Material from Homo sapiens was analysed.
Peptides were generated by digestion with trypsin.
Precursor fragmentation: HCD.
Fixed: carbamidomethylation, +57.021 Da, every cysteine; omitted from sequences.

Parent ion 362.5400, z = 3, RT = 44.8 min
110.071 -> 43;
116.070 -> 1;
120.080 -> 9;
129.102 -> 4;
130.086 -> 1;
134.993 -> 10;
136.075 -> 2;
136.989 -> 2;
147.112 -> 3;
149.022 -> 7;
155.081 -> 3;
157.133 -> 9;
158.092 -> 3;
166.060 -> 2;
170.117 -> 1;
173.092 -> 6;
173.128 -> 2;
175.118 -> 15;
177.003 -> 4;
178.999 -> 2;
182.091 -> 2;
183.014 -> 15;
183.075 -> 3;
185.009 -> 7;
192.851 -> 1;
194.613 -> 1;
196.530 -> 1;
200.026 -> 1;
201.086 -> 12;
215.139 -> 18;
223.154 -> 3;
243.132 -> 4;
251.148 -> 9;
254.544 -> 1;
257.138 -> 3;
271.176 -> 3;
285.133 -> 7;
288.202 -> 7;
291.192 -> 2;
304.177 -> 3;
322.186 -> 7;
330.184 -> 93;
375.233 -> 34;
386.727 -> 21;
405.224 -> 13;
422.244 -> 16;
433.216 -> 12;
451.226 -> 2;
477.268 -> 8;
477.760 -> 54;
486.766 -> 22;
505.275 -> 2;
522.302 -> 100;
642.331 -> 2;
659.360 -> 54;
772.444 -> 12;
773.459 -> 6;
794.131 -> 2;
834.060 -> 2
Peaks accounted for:
175.118  y1
288.202  y2
375.233  y3
522.302  y4
659.360  y5
330.184  y5++
772.444  y6
386.727  y6++
422.244  y7++
486.766  y8++
243.132  b2
158.092  y1-NH3
271.176  y2-NH3
505.275  y4-NH3
642.331  y5-NH3
477.760  y8-H2O++
215.139  a2
173.092  internal Q[Deamidated]A-CO
201.086  internal Q[Deamidated]A
223.154  internal LH-CO
251.148  internal LH
257.138  internal HF-CO
285.133  internal HF
322.186  internal ALH
451.226  internal Q[Deamidated]ALH
110.071  immonium H
120.080  immonium F
Likeliest peptide: IQ[Deamidated]ALHFSLR
Probability correct: 0.99
Other candidates: none
Mods: deamidation on Q2 | Molecular formula: C50H80N14O13 | Theoretical neutral mass: 1084.6029 Da | Protein: Ankyrin repeat and SOCS box protein 6 (ASB6, Q9NWX5) | Residues: 358-366 | Taxon: Homo sapiens | Observed mass: 1084.598 Da | Stretches of unproven order: none